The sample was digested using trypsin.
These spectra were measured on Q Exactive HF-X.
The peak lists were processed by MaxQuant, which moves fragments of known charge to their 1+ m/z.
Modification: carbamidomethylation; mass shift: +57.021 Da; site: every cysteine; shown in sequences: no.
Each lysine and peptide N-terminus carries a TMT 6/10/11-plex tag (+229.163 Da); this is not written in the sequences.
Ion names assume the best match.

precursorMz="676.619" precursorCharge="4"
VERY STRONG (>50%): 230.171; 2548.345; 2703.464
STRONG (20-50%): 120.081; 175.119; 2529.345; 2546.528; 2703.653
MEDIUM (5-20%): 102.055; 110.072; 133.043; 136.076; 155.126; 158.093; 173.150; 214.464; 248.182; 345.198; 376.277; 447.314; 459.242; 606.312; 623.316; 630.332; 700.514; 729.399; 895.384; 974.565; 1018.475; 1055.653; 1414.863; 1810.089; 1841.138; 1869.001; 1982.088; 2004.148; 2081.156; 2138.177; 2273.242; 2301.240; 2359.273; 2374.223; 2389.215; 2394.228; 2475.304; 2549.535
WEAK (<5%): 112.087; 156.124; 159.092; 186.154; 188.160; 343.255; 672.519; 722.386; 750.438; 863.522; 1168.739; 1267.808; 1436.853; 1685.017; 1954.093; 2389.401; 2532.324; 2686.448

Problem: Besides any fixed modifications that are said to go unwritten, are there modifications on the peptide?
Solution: Negative.

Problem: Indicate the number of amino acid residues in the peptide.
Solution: Its length is 17 residues.

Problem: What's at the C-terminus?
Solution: R, that is, arginine.

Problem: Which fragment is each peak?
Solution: 175.12 -> y1 +R, 623.32 -> y5, 722.39 -> y6 +V, 2359.27 -> y16, 345.20 -> b1 +D, 459.24 -> b3 +GG, 606.31 -> b4 +F, 895.38 -> b6 +CE, 1869.00 -> b10, 1982.09 -> b11 +L, 2081.16 -> b12 +V, 2138.18 -> b13 +G, 2301.24 -> b14 +Y, 2529.35 -> b16 +LD, 158.09 -> y1-NH3, 1954.09 -> a11, 2273.24 -> a14, 2703.46 -> precursor, 102.06 -> Imm-E, 112.09 -> Imm-R-NH3, 120.08 -> Imm-F, 133.04 -> Imm-C(cam), 136.08 -> Imm-Y, 230.17 -> whole tag

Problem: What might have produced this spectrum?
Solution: DGGFCEVCKKLVGYLDR
Confidence in the match: 0.99
Could also be: none

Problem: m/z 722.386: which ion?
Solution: The signal at m/z 722.386 corresponds to y6, namely the last 6 residues (VGYLDR), charge 1+.